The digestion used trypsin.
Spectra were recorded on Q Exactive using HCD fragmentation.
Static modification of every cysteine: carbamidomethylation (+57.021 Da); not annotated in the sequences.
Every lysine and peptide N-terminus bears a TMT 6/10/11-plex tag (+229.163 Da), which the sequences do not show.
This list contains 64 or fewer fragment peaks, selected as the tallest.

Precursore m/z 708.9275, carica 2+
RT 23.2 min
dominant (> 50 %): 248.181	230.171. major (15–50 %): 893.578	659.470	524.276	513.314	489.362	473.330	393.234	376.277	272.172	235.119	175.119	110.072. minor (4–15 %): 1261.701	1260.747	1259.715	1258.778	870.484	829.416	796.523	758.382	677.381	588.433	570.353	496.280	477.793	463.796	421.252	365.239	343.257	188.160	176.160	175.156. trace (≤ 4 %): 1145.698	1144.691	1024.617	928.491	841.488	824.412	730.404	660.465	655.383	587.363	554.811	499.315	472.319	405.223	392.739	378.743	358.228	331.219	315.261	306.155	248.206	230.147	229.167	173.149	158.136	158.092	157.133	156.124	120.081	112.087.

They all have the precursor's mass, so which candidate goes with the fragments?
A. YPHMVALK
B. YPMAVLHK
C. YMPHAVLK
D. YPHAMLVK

C, sequence YMPHAVLK. Count the b and y ions that match: 7 for A, 4 for B, 12 for C and 5 for D.

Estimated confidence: 99%
Marked peaks: 376.28 (y1), 489.36 (y2), 588.43 (y3), 659.47 (y4), 796.52 (y5), 893.58 (y6), 1024.62 (y7), 393.23 (b1), 524.28 (b2), 758.38 (b4), 829.42 (b5), 928.49 (b6), 365.24 (a1), 496.28 (a2), 306.16 (internal PHA), 405.22 (internal PHAV), 110.07 (immonium H), 230.17 (cleaved tag)